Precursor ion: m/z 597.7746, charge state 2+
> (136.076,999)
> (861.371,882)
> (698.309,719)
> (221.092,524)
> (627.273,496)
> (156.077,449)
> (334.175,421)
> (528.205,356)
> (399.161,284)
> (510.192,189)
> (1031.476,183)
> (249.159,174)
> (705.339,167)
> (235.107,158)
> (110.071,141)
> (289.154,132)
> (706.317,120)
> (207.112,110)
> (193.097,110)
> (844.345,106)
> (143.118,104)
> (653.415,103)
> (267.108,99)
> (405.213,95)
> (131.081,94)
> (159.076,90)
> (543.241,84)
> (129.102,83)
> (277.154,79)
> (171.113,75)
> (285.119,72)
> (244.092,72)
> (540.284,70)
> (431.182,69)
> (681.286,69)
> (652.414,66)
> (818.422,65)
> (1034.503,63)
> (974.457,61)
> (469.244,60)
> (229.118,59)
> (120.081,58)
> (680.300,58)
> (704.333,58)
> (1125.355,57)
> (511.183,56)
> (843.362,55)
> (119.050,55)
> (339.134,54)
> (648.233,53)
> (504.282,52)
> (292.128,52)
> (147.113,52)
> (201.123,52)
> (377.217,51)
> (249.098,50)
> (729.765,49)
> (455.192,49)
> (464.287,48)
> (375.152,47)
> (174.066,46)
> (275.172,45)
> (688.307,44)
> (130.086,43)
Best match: YGIYAVENEH
Probability: 99%
PTMs: none | Error: -0.5 ppm | Intensity explained: 76% | Bond coverage: 9 of 9 | Organism: Homo sapiens | Residues the ladder does not order: none
Fragment assignments: imm H at 110.07 | imm Y at 136.08 | GI-CO internal at 143.12 | y1 at 156.08 | GI internal at 171.11 | a2 at 193.10 | VE-CO internal at 201.12 | YA-CO internal at 207.11 | b2 at 221.09 | VE internal at 229.12 | YA internal at 235.11 | EN internal at 244.09 | IY-CO internal at 249.16 | y2-H2O at 267.11 | IY internal at 277.15 | y2 at 285.12 | b3 at 334.18 | y3 at 399.16 | GIYA internal at 405.21 | y4-H2O at 510.19 | y4 at 528.21 | y5 at 627.27 | y6-H2O at 680.30 | y6-NH3 at 681.29 | y6 at 698.31 | y7-H2O at 843.36 | y7-NH3 at 844.35 | y7 at 861.37 | y8 at 974.46 | y9 at 1031.48

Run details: Species: Homo sapiens. MS/MS fragmentation: HCD.